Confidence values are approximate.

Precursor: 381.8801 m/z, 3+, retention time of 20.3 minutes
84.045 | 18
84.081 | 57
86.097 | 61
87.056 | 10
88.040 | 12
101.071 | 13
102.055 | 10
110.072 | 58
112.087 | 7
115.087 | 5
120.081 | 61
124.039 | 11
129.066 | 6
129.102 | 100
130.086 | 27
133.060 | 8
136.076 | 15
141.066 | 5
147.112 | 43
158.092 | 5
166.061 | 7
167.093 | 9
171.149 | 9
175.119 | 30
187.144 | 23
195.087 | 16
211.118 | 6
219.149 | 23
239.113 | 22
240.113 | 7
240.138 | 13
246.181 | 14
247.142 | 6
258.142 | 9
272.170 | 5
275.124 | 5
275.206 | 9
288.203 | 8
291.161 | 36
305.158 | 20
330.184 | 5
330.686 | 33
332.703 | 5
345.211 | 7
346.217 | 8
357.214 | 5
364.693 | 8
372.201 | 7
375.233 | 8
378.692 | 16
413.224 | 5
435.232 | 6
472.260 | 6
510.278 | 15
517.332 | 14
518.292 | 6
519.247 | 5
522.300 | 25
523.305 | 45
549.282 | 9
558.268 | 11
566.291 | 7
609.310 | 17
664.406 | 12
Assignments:
y_1	147.112
b_5	609.310
b_5²⁺	305.158
b_6²⁺	378.692
b_7²⁺	435.232
y_1-H2O	129.102
y_1-NH3	130.086
y_2-NH3	258.142
y_4-NH3	518.292
b_2-NH3²⁺	120.081
imm E-H2O	84.045
imm K-NH3	84.081
imm L/I	86.097
imm Q	101.071
imm E	102.055
imm H	110.072
imm R-NH3	112.087
What it could be:
1) VRESHFLQK: secure, 99%
Monoisotopic mass: 1142.6196 Da | Precursor error: -1.0 ppm | Backbone bonds with an ion: 4 of 8 | Protein match: Protein KHNYN (KHNYN, O15037)

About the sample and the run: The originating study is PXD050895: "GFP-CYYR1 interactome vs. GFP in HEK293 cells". The sample analysed here came from Homo sapiens. Experimental condition: strain: HEK293; material: cell lysate; extract: GFP-Trap affinity pull-down. The peptides result from digestion with trypsin. Precursors were fragmented using HCD; instrument: Q Exactive HF-X.